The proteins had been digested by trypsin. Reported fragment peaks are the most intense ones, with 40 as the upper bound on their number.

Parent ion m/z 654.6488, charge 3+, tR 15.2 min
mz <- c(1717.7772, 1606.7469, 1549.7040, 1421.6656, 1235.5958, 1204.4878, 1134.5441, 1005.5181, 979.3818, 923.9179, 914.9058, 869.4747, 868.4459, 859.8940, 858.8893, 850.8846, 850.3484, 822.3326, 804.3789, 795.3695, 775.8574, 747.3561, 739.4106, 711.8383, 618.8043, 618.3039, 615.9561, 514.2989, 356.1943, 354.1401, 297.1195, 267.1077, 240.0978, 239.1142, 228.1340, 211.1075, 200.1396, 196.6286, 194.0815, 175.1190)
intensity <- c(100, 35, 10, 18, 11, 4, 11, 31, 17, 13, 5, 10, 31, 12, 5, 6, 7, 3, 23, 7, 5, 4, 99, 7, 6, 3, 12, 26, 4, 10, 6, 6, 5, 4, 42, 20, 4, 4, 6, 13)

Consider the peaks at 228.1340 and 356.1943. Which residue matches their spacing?
For a gap of 128.0603, the match is glutamine (Q), with residue mass 128.0586.

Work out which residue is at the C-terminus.
R (arginine).

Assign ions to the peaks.
175.1190 y1 +R; 514.2989 y4 +PLE; 739.4106 y6 +PQ; 868.4459 y7 +E; 1005.5181 y8 +H; 1134.5441 y9 +E; 1235.5958 y10 +T; 618.3039 y10^2; 1421.6656 y12 +GE; 1606.7469 y15 +GGA; 228.1340 b2 +VQ; 356.1943 b3 +Q; 795.3695 y15-NH3^2; 1717.7772 y16-NH3; 211.1075 b2-NH3; 200.1396 a2; 239.1142 internal-EH-CO; 267.1077 internal-EH

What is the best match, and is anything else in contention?
- VQQGGAGETEHEPQPLER [99%]

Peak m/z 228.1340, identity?
The peak at m/z 228.1340 comes from b2, that is, the first 2 residues (VQ), charge 1+.

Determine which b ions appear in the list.
b2 and b3.